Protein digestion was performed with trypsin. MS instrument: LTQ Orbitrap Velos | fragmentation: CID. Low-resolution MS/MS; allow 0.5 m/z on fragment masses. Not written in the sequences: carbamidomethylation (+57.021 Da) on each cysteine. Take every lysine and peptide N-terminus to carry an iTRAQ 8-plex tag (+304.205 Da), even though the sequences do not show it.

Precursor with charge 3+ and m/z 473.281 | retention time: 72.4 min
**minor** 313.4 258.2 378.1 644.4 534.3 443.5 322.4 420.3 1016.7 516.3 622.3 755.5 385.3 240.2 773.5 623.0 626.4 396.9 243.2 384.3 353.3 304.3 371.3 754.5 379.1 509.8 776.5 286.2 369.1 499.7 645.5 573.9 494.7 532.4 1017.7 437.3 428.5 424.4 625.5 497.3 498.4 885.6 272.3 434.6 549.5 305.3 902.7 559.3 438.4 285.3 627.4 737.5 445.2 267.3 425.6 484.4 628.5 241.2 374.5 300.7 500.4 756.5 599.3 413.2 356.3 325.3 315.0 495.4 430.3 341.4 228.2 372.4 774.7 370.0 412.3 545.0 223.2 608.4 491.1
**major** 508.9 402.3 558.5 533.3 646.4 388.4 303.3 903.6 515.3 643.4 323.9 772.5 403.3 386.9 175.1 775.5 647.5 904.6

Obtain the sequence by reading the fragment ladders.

The neutral mass calculated from the precursor m/z 473.281 and charge 3+ is 1416.821 Da.

Take water plus a proton (19.018) as the start and read the y series from the C-terminus:
y1 175.1: +156.1 = R
y2 303.3: +128.2 = Q
y3 402.3: +99.0 = V
y4 515.3: +113.0 = L/I
y5 643.4: +128.1 = Q
y6 772.5: +129.1 = E
Beyond the last y ion, up to the whole peptide (MH+): 645.3 = a gap (residues unknown)

Reading the b ions from the N-terminus, with a proton (1.007) as the start:
b1 420.3: +419.3 = D with the terminal +304.21
b2 533.3: +113.0 = L/I
b3 646.4: +113.1 = L/I
b4 775.5: +129.1 = E
b5 903.6: +128.1 = Q
b6 1016.7: +113.1 = L/I
Going from the last b ion to the whole peptide (MH+ minus water): 383.1 = a gap (residues unknown)

The match is DLLEQLVQR (calculated mass 1416.824 Da). Caveat: nothing in these steps tells L from I.

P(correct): 99%
Annotation: 175.1 (y1), 303.3 (y2), 402.3 (y3), 515.3 (y4), 258.2 (y4^2), 643.4 (y5), 322.4 (y5^2), 772.5 (y6), 386.9 (y6^2), 420.3 (b1), 533.3 (b2), 646.4 (b3), 323.9 (b3^2), 775.5 (b4), 388.4 (b4^2), 903.6 (b5), 1016.7 (b6), 508.9 (b6^2), 558.5 (b7^2), 286.2 (y2-NH3), 384.3 (y3-H2O), 385.3 (y3-NH3), 626.4 (y5-NH3), 754.5 (y6-H2O), 755.5 (y6-NH3), 403.3 (y3 iso1), 516.3 (y4 iso1), 534.3 (b2 iso1), 627.4 (y5-NH3 iso1), 644.4 (y5 iso1), 647.5 (b3 iso1), 756.5 (y6-NH3 iso1), 773.5 (y6 iso1), 776.5 (b4 iso1), 904.6 (b5 iso1), 1017.7 (b6 iso1)